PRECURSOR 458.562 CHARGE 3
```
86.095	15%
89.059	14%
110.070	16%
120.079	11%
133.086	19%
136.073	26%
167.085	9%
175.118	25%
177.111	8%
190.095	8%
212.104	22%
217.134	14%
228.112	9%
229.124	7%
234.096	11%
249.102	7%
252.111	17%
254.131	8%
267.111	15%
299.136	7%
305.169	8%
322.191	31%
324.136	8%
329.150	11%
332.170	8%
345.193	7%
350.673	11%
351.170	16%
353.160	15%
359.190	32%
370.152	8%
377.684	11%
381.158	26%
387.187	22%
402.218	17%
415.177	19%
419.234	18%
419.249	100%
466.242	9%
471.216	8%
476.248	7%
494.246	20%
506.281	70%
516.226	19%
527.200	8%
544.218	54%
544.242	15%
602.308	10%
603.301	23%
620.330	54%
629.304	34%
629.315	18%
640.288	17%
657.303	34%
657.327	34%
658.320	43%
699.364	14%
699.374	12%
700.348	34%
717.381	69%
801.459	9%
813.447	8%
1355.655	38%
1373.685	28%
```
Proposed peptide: YGGHEIPNSPFR (very high)
Mods: none
Theoretical neutral mass: 1372.6524 Da
Matched intensity: 61%
Cleavages seen: 8 of 11
Observed mass: 1372.664 Da
Residues whose order the peaks leave open: Y1-H4
Peak labels:
```
86.095	15% "imm(L/I)"
89.059	14% "?"
110.070	16% "imm(H)"
120.079	11% "imm(F)"
133.086	19% "?"
136.073	26% "imm(Y)"
167.085	9% "?"
175.118	25% "y1"
177.111	8% "?"
190.095	8% "?"
212.104	22% "int PN"
217.134	14% "?"
228.112	9% "?"
229.124	7% "?"
234.096	11% "?"
249.102	7% "int HE-H2O"
252.111	17% "int GGH"
254.131	8% "?"
267.111	15% "int HE"
299.136	7% "int PNS"
305.169	8% "y2-NH3"
322.191	31% "y2"
324.136	8% "int GHE"
329.150	11% "b6²⁺"
332.170	8% "?"
345.193	7% "?"
350.673	11% "y6-NH3²⁺"
351.170	16% "?"
353.160	15% "?"
359.190	32% "y6²⁺"
370.152	8% "?"
377.684	11% "b7²⁺"
381.158	26% "int GGHE"
387.187	22% "a4"
402.218	17% "y3-NH3"
415.177	19% "b4"
419.234	18% "y3"
419.249	100% "?"
466.242	9% "?"
471.216	8% "?"
476.248	7% "?"
494.246	20% "?"
506.281	70% "y4"
516.226	19% "a5"
527.200	8% "?"
544.218	54% "b5"
544.242	15% "?"
602.308	10% "y5-H2O"
603.301	23% "y5-NH3"
620.330	54% "y5"
629.304	34% "?"
629.315	18% "a6"
640.288	17% "?"
657.303	34% "b6"
657.327	34% "?"
658.320	43% "?"
699.364	14% "y6-H2O"
699.374	12% "?"
700.348	34% "y6-NH3"
717.381	69% "y6"
801.459	9% "?"
813.447	8% "y7-NH3"
1355.655	38% "?"
1373.685	28% "p"
```

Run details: Species of origin: Schistosoma haematobium. Sample details: run type: fraction series; strain: Egyptian strain; extract: OFFGEL fraction, trypsin digest; fraction: 16. The enzyme used for digestion was trypsin. The instrument was TripleTOF 5600.